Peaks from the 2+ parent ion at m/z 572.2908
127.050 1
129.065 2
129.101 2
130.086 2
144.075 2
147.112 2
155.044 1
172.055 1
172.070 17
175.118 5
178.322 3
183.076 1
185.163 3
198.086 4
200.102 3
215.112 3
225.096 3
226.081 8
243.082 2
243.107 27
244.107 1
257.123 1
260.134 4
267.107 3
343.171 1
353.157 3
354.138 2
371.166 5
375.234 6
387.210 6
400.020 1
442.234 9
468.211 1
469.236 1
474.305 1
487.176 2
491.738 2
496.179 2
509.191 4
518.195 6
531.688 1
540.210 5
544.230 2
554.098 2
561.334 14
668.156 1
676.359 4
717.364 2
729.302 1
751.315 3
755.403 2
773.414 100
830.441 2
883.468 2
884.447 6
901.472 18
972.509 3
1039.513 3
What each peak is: 175.118 (y(1) +R), 375.234 (y(3) +SI), 474.305 (y(4) +V), 561.334 (y(5) +S), 676.359 (y(6) +D), 773.414 (y(7) +P), 387.210 (y(7) 2+), 901.472 (y(8) +Q), 972.509 (y(9) +A), 172.070 (b(2) +NG), 243.107 (b(3) +A), 371.166 (b(4) +Q), 468.211 (b(5) +P), 755.403 (y(7)-H2O), 883.468 (y(8)-H2O), 884.447 (y(8)-NH3), 442.234 (y(8)-H2O 2+), 155.044 (b(2)-NH3), 225.096 (b(3)-H2O), 226.081 (b(3)-NH3), 353.157 (b(4)-H2O), 354.138 (b(4)-NH3), 144.075 (a(2)), 215.112 (a(3)), 343.171 (a(4)), 129.065 (int(GA)), 200.102 (int(AQ)), 257.123 (int(GAQ))
Likeliest peptide: NGAQPDSVSIR (confidence 0.99)
Chemical formula: C46H78N16O18; Calculated mass: 1142.5680 Da; Precursor mass error: -0.8 ppm; Matched intensity: 79%; Bond coverage: 8 of 10; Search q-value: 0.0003; Observed mass: 1142.567 Da; Stretches of unproven order: N1-G2, S9-I10

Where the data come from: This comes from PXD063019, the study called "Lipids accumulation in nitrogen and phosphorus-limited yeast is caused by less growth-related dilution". Species in the dataset: Yarrowia lipolytica and Rhodotorula toruloides. The protease here was trypsin. Fragmentation technique: HCD.